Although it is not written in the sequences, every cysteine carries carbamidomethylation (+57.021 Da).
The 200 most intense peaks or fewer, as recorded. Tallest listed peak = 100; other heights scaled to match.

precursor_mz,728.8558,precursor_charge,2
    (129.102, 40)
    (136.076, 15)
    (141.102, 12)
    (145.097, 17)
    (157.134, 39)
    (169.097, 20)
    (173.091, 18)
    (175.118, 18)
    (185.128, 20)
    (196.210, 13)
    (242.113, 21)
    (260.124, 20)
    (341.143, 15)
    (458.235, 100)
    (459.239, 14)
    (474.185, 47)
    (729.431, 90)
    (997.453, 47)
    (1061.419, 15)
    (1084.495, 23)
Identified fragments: 175.118 y1 | 458.235 y4 | 997.453 y9 | 1084.495 y10 | 173.091 b2 | 260.124 b3 | 242.113 b3-H2O | 145.097 a2 | 459.239 y4 M+1
Candidates, best first:
1) TASISPNVNDPGER 0.90
PTMs: none | Molecular formula: C59H97N19O24 | Cleavages seen: 6 of 13 | Precursor neutral mass: 1455.697 Da | Order not shown by the fragments: T1-A2, P6-D10, P11-E13

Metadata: Digestion was done with trypsin. The instrument was Q Exactive.